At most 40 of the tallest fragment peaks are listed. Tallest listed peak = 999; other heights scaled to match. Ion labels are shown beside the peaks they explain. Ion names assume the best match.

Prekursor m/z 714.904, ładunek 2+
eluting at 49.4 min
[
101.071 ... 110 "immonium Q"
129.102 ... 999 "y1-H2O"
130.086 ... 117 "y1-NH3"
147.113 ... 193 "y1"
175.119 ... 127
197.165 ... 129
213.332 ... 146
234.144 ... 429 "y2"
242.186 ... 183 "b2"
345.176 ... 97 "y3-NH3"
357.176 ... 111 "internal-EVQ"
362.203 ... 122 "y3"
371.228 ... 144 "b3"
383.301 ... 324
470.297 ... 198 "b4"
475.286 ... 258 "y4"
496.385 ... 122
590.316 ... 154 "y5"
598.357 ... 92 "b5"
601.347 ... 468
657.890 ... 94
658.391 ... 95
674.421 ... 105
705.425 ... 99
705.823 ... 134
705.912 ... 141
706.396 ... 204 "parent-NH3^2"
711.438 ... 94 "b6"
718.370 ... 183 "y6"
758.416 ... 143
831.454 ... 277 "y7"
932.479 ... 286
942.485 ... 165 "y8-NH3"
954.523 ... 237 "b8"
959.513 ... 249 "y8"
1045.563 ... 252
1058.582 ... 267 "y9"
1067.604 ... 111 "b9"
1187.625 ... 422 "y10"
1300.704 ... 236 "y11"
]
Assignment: KLEVQLQDLQSK
Est. probability: 99%
Matched intensity: 68% | Backbone bonds with an ion: 11 of 11 | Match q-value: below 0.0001 | Neutral mass: 1427.793 Da | Order taken from the database: none

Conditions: The analysed material came from Mus musculus. The protease used was trypsin. Tandem mass spectra were obtained on Q Exactive HF.